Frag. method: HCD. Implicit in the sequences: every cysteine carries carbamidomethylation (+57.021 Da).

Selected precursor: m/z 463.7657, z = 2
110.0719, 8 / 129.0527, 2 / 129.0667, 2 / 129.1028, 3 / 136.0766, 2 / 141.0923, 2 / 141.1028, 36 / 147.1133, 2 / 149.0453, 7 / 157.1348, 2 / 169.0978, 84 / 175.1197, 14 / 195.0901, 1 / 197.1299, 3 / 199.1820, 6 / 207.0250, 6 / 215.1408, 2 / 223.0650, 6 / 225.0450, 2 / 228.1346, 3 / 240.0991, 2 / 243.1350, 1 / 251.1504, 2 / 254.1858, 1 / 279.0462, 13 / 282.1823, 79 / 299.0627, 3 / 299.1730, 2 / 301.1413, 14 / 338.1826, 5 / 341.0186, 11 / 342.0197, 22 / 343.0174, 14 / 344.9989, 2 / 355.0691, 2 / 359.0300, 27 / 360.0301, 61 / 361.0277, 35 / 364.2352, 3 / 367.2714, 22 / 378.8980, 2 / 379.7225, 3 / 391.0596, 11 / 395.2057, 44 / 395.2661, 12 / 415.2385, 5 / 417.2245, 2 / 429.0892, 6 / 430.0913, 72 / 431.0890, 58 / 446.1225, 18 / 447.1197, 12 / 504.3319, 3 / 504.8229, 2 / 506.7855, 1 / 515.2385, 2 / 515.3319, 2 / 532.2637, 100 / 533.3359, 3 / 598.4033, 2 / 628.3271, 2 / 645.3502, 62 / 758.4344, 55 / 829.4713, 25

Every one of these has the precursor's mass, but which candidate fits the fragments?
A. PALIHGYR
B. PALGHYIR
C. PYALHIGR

Candidate A. Ion matches (b and y): 12 for A, 8 for B and 3 for C.

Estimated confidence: 99%
Assigned peaks: imm H 110.07, imm Y 136.08, a_2 141.10, b_2 169.10, y_1 175.12, int. HG 195.09, int. IH 251.15, a_3 254.19, b_3 282.18, y_2 338.18, int. LIH 364.24, a_4 367.27, y_6²⁺ 379.72, y_3 395.21, b_4 395.27, y_7²⁺ 415.24, y_4-NH3 515.24, y_4 532.26, y_5-NH3 628.33, y_5 645.35, y_6 758.43, y_7 829.47